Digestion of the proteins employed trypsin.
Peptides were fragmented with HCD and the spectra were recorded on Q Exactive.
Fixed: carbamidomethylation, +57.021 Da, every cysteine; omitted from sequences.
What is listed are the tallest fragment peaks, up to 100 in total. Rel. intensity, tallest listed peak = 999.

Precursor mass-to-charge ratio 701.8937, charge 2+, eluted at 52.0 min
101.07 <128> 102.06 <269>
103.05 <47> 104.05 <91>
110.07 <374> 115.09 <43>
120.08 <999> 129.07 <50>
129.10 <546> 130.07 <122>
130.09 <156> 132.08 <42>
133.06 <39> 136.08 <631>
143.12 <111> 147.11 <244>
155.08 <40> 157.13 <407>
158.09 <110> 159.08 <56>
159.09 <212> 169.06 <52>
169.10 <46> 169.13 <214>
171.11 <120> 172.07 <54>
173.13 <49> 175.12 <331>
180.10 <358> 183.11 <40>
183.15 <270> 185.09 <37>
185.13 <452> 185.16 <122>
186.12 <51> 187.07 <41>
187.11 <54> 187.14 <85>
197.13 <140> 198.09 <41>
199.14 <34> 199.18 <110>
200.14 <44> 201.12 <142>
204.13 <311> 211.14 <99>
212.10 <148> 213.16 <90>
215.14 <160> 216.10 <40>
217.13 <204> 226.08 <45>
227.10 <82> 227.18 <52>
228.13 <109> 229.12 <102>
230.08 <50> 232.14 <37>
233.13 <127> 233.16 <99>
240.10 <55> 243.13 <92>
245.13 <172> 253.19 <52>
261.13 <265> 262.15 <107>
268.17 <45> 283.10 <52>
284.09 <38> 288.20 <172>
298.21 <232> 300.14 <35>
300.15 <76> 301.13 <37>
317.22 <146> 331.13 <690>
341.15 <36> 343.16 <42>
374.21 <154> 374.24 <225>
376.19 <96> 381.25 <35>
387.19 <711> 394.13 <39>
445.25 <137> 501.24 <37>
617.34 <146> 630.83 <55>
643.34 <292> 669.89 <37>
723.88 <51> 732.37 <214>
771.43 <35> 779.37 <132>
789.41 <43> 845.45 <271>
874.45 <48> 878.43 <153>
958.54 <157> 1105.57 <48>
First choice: ALLM[+15.9949]ILDGWGIGK (prob. 0.99)
Modified residues: oxidation on M4; Formula: C65H107N15O17S; Calculated mass: 1401.7690 Da; Error: +2.7 ppm; Matched intensity: 30%; Order not fixed by the main ion series: A1-L2, G8-W9
What each peak is: y1 +K = 147.11 | y2 +G = 204.13 | y3 +I = 317.22 | y4 +G = 374.24 | y6 +GW = 617.34 | y7 +D = 732.37 | y8 +L = 845.45 | y9 +I = 958.54 | y10 +M[+15.9949] = 1105.57 | b2 +AL = 185.13 | b3 +L = 298.21 | b4 +M[+15.9949] = 445.25 | y1-H2O = 129.10 | y1-NH3 = 130.09 | y2-H2O = 186.12 | y2-NH3 = 187.11 | b4-CH4SO = 381.25 | a2 = 157.13 | precursor-CH4SO++ = 669.89 | internal GIG = 228.13 | internal GWG = 301.13 | internal LLM[+15.9949] = 374.21 | M immonium = 104.05 | W immonium = 159.09